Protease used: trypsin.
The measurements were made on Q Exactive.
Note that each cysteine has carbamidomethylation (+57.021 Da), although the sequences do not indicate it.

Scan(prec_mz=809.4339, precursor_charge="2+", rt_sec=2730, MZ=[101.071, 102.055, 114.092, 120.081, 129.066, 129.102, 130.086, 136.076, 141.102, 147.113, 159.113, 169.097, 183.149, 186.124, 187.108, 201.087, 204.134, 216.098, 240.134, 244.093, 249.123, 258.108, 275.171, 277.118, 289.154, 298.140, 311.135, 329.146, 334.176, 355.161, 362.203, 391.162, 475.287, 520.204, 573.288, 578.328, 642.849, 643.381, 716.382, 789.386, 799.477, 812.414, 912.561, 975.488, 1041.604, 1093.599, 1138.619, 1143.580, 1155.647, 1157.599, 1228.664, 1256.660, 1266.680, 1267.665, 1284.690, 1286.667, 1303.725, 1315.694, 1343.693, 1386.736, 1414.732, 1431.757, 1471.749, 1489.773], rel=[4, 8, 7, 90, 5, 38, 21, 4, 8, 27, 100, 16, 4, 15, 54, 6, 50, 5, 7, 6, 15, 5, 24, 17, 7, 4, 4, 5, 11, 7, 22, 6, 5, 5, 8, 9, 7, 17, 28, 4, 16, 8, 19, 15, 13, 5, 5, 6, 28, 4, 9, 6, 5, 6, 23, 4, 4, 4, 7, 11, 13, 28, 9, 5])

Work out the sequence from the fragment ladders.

The precursor ion at m/z 809.4339 carries charge 2+, so its neutral mass is 1616.853 Da.

y series | from C-terminus | start H2O + H+ (19.018):
y1 147.113: +128.095 = K
y2 204.134: +57.021 = G
y3 275.171: +71.037 = A
y4 362.203: +87.032 = S
y5 475.287: +113.084 = L/I
y7 643.381: +168.094 = a gap that fits A + P (order open)
y8 799.477: +156.096 = R
y9 912.561: +113.084 = L/I
y10 1041.604: +129.043 = E
y11 1155.647: +114.043 = N
y12 1284.690: +129.043 = E
y13 1431.757: +147.067 = F
Difference between MH+ and the last y ion: 186.10 = a gap that fits S + V (order open)

With a proton (1.007) as the starting point, the b ladder from the N-terminus reads:
b2 187.108: +186.101 = a gap that fits S + V (order open)
b3 334.176: +147.068 = F
b(n) 975.488: +641.312 = a gap, left open
b(n) 1143.580: +168.092 = a gap that fits A + P (order open)
b(n) 1256.660: +113.080 = L/I
b(n) 1343.693: +87.033 = S
b(n) 1414.732: +71.039 = A
b(n) 1471.749: +57.017 = G
MH+ less water exceeds the last b ion by 128.10, corresponding to K

So far the sequence reads {186.101}FENELR{168.092}LSAGK, with masses in place of the unread parts. Each L may be isoleucine.

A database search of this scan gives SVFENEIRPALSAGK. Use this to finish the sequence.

The gap of 186.101 is SV, calculated 186.100.
The gap of 168.092 is PA, calculated 168.090.
Total: 1616.852 Da calculated, 1616.853 Da from the precursor.

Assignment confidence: 0.99
Fragment matches:
* 101.071 = int AG-CO
* 102.055 = Imm-E
* 120.081 = Imm-F
* 129.066 = int AG
* 129.102 = y1-H2O+
* 130.086 = y1-NH3+
* 147.113 = y1+
* 159.113 = a2+
* 169.097 = b2-H2O+
* 186.124 = y2-H2O+
* 187.108 = b2+
* 204.134 = y2+
* 216.098 = int SAG
* 244.093 = int EN
* 249.123 = int FE-CO
* 275.171 = y3+
* 277.118 = int FE
* 334.176 = b3+
* 362.203 = y4+
* 391.162 = int FEN
* 475.287 = y5+
* 520.204 = int FENE
* 578.328 = y11++
* 642.849 = y12++
* 643.381 = y7+
* 716.382 = y13++
* 799.477 = y8+
* 912.561 = y9+
* 975.488 = b8+
* 1041.604 = y10+
* 1138.619 = y11-NH3+
* 1143.580 = b10+
* 1155.647 = y11+
* 1228.664 = a11+
* 1256.660 = b11+
* 1266.680 = y12-H2O+
* 1267.665 = y12-NH3+
* 1284.690 = y12+
* 1315.694 = a12+
* 1343.693 = b12+
* 1386.736 = a13+
* 1414.732 = b13+
* 1431.757 = y13+
* 1471.749 = b14+